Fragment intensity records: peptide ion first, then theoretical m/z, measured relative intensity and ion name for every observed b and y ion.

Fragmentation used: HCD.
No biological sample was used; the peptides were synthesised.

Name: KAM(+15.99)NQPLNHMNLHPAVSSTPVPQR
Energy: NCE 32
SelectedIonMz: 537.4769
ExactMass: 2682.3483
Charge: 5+
mz: [175.1190, 200.6188, 295.1418, 298.6794, 303.1775, 400.2303, 499.2987, 515.9186, 525.7611, 548.2695, 571.9486, 589.2762, 591.2814, 596.3515, 604.9714, 628.9881, 633.9821, 648.3028, 662.9927, 696.6753, 704.8448, 773.3743, 857.4193, 906.9534, 913.4560, 950.4695]
y: [110, 110, 10, 50, 40, 999, 40, 50, 30, 30, 220, 30, 20, 160, 200, 40, 150, 30, 30, 10, 50, 190, 20, 20, 20, 20]
annotation: ["y1", "y3^2+", "b5^2+", "y5^2+", "y2", "y3", "y4", "b13^3+", "b9^2+", "b14^3+", "b15^3+", "b5", "b10^2+", "y5", "b16^3+", "y17^3+", "b17^3+", "b11^2+", "b18^3+", "b19^3+", "b12^2+", "b13^2+", "b15^2+", "b16^2+", "b8", "b17^2+"]

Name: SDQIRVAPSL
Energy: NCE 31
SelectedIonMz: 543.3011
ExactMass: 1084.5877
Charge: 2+
mz: [132.1019, 203.0663, 219.1339, 300.6586, 316.1867, 331.1248, 350.1928, 385.7114, 387.2238, 434.2378, 444.2089, 477.7538, 600.3100, 642.3933, 699.3784, 755.4774, 770.4155, 883.5359, 954.5003]
y: [130, 90, 70, 10, 709, 60, 40, 80, 60, 120, 20, 20, 110, 120, 140, 120, 999, 80, 200]
annotation: ["y1", "b2", "y2", "b5^2+", "y3", "b3", "b6^2+", "b7^2+", "y4", "b8^2+", "b4", "b9^2+", "b5", "y6", "b6", "y7", "b7", "y8", "b9"]

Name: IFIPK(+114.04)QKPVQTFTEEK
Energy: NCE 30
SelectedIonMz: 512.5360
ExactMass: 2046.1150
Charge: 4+
mz: [147.1128, 203.1026, 253.6265, 261.1598, 276.1554, 327.1607, 357.2209, 374.2438, 377.6845, 389.2412, 405.1980, 431.9274, 506.2457, 539.7744, 558.6334, 583.3582, 591.3296, 596.3281, 603.8219, 653.3141, 754.3618, 788.9201, 837.4465, 882.4203, 1078.5415]
y: [100, 20, 20, 999, 230, 30, 20, 120, 10, 10, 80, 10, 529, 20, 420, 30, 40, 170, 20, 260, 360, 20, 210, 40, 20]
annotation: ["y1", "y3^2+", "y4^2+", "b2", "y2", "y5^2+", "b5^2+", "b3", "y6^2+", "b9^3+", "y3", "b10^3+", "y4", "y9^2+", "y13^3+", "b9^2+", "b14^3+", "y14^3+", "y10^2+", "y5", "y6", "y12^2+", "y13^2+", "y7", "y9"]

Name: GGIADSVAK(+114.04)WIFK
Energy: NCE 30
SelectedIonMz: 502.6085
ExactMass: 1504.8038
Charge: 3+
mz: [115.0502, 147.1128, 228.1343, 294.1812, 299.1714, 407.2653, 414.1983, 418.2449, 453.7634, 501.2303, 503.2976, 546.8137, 593.3446, 604.3271, 639.8457, 696.3877, 835.4825, 906.5196, 1005.5880, 1092.6200, 1207.6470]
y: [110, 280, 230, 490, 50, 160, 30, 60, 180, 20, 150, 160, 430, 130, 370, 50, 470, 999, 130, 110, 30]
annotation: ["b2", "y1", "b3", "y2", "b4", "y3", "b5", "y5^2+", "y6^2+", "b6", "y7^2+", "y8^2+", "y4", "y9^2+", "y10^2+", "y11^2+", "y5", "y6", "y7", "y8", "y9"]

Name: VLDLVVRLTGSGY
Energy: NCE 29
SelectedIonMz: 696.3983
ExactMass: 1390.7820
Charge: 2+
mz: [182.0812, 213.1598, 239.1026, 326.1347, 328.1867, 383.1561, 441.2708, 484.2038, 533.8346, 540.3392, 597.2878, 753.3890, 795.5087, 852.4574, 951.5258, 1009.6404, 1064.6099, 1066.6619, 1153.6940, 1179.6368, 1210.7155, 1292.7208]
y: [889, 609, 539, 110, 819, 140, 330, 220, 50, 230, 110, 380, 150, 939, 749, 410, 310, 170, 190, 999, 100, 80]
annotation: ["y1", "b2", "y2", "y3", "b3", "y4", "b4", "y5", "b10^2+", "b5", "y6", "y7", "b7", "y8", "y9", "b9", "y10", "b10", "b11", "y11", "b12", "y12"]

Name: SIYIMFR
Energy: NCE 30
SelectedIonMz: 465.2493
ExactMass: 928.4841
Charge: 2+
mz: [175.1190, 201.1234, 322.1874, 364.1867, 365.1913, 453.2278, 566.3119, 729.3752]
y: [70, 150, 40, 40, 10, 270, 250, 999]
annotation: ["y1", "b2", "y2", "b3", "y5^2+", "y3", "y4", "y5"]

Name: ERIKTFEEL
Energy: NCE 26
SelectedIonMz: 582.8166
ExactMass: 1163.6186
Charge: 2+
mz: [132.1019, 261.1445, 452.7480, 517.2693, 518.2953, 527.3300, 628.3777, 775.4461, 904.4887]
y: [77, 154, 307, 999, 307, 230, 154, 154, 538]
annotation: ["y1", "y2", "b7^2+", "b8^2+", "y8^2+", "b4", "b5", "b6", "b7"]

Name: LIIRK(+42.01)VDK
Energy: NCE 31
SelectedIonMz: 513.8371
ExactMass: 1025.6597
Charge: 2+
mz: [147.1128, 227.1754, 262.1397, 400.7531, 457.2951, 496.3606, 531.3137, 666.4661, 687.4148, 765.5345, 800.4988, 880.5615, 913.5829]
y: [639, 360, 490, 210, 270, 30, 30, 120, 200, 470, 729, 999, 130]
annotation: ["y1", "b2", "y2", "y6^2+", "y7^2+", "b4", "y4", "b5", "y5", "b6", "y6", "b7", "y7"]

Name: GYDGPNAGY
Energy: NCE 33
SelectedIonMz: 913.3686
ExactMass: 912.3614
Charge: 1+
mz: [182.0812, 221.0921, 239.1026, 310.1397, 336.1190, 393.1405, 490.1932, 521.2354, 578.2569, 604.2361, 675.2733, 693.2839, 732.2947]
y: [116, 174, 81, 46, 267, 197, 46, 999, 349, 151, 593, 93, 139]
annotation: ["y1", "b2", "y2", "y3", "b3", "b4", "b5", "y5", "y6", "b6", "b7", "y7", "b8"]

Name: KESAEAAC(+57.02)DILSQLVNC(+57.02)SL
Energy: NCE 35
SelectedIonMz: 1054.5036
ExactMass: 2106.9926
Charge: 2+
mz: [132.1019, 219.1339, 258.1448, 345.1768, 379.1646, 416.2140, 481.6978, 493.2075, 538.2399, 545.2566, 592.2759, 594.7819, 616.2937, 638.2979, 687.3308, 702.3272, 758.8692, 833.4186, 847.3615, 920.4506, 945.4402, 962.3884, 1033.5347, 1075.4724, 1188.5565, 1275.5885, 1403.6471]
y: [90, 210, 180, 140, 999, 190, 240, 629, 350, 450, 140, 260, 509, 190, 559, 290, 230, 30, 220, 20, 70, 799, 20, 939, 549, 150, 70]
annotation: ["y1", "y2", "b2", "b3", "y3", "b4", "b9^2+", "y4", "b10^2+", "b5", "y5", "b11^2+", "b6", "b12^2+", "b7", "b13^2+", "b14^2+", "y7", "b8", "y8", "b17^2+", "b9", "y9", "b10", "b11", "b12", "b13"]

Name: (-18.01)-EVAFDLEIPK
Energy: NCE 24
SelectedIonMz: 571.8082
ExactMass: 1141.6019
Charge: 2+
mz: [147.1128, 244.1656, 282.1448, 357.2496, 429.2133, 431.2395, 466.7580, 486.2922, 544.2402, 599.3763, 657.3243, 714.4033, 786.3668, 861.4716, 899.4509, 932.5088]
y: [130, 769, 150, 110, 170, 180, 210, 120, 200, 260, 200, 999, 300, 220, 50, 70]
annotation: ["y1", "y2", "b3", "y3", "b4", "y7^2+", "y8^2+", "y4", "b5", "y5", "b6", "y6", "b7", "y7", "b8", "y8"]

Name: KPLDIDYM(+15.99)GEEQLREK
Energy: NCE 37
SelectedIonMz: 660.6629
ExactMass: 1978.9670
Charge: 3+
mz: [147.1128, 226.1550, 276.1554, 337.2032, 339.2391, 341.6921, 401.7245, 432.2565, 454.2660, 466.2458, 494.7565, 496.7415, 525.2523, 545.3406, 567.3501, 568.2742, 649.8059, 673.3992, 682.3770, 707.3194, 763.8614, 802.4418, 821.3749, 845.4404, 877.9169, 917.4380, 926.4433, 931.4843, 988.5058, 992.4758, 1049.4972, 1135.5413, 1178.5398, 1298.6045, 1307.5824, 1413.6315, 1526.7156, 1641.7424]
y: [180, 160, 50, 20, 110, 20, 50, 300, 150, 20, 90, 30, 10, 350, 170, 70, 80, 490, 669, 50, 40, 699, 90, 519, 60, 20, 70, 220, 999, 30, 40, 90, 20, 50, 10, 60, 20, 20]
annotation: ["y1", "b2", "y2", "y5^2+", "b3", "b6^2+", "y6^2+", "y3", "b4", "y7^2+", "y8^2+", "b8^2+", "b9^2+", "y4", "b5", "y9^2+", "y10^2+", "y5", "b6", "y11^2+", "y12^2+", "y6", "y13^2+", "b7", "y14^2+", "b15^2+", "y15^2+", "y7", "y8", "b8", "b9", "y9", "b10", "y10", "b11", "y11", "y12", "y13"]